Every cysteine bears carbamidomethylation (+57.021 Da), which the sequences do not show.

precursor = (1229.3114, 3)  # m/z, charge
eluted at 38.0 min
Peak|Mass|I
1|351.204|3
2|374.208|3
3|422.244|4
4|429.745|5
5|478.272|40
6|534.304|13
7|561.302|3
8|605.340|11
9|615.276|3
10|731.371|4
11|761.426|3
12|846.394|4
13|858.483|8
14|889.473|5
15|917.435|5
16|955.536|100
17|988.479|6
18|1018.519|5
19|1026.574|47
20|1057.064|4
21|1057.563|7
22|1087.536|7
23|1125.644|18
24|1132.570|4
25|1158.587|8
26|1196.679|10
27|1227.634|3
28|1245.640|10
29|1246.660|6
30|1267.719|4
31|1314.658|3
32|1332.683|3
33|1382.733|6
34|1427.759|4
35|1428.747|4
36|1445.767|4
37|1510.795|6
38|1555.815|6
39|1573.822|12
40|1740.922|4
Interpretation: FTALQSQLEGGLSLQPLYTQQDAAVAPPGVAPYVR 99%
Molecular formula: C167H261N43O51; Theoretical neutral mass: 3684.9152 Da; Precursor error: -0.8 ppm; Explained intensity: 88%; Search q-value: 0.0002; Protein: Methylmalonyl-CoA mutase, beta subunit (mutA, Q1DA38); Position in protein: 33-67; Taxon: Myxococcus xanthus; Observed mass: 3684.912 Da; Specificity: one end was not made by the enzyme; Order not shown by the fragments: F1-Q5, S6-L8, P16-Q20, G29-V30, P32-R35
What each peak is: 351.204 -> internal-PPGV, 374.208 -> internal-PLY, 429.745 -> y8^2, 478.272 -> y9^2, 534.304 -> y4, 561.302 -> b5, 605.340 -> y5, 731.371 -> internal-PLYTQQ, 761.426 -> y7, 858.483 -> y8, 889.473 -> b8, 955.536 -> y9, 1018.519 -> b9, 1026.574 -> y10, 1057.064 -> y20^2, 1057.563 -> y20^2 13C, 1125.644 -> y11, 1132.570 -> b11, 1196.679 -> y12, 1227.634 -> b12-18, 1245.640 -> b12, 1267.719 -> y13, 1314.658 -> b13-18, 1332.683 -> b13, 1382.733 -> y14, 1427.759 -> b14-18, 1428.747 -> b14-17, 1445.767 -> b14, 1510.795 -> y15, 1555.815 -> b15-18, 1573.822 -> b15

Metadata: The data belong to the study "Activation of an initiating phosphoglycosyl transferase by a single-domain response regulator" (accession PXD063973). The sample was sourced from Myxococcus xanthus DK 1622. Sample conditions: strain: DK1622 background; material: cells. Proteins were subjected to digestion with trypsin. The fragmentation method was HCD, and the measurements were made on Orbitrap Exploris 480.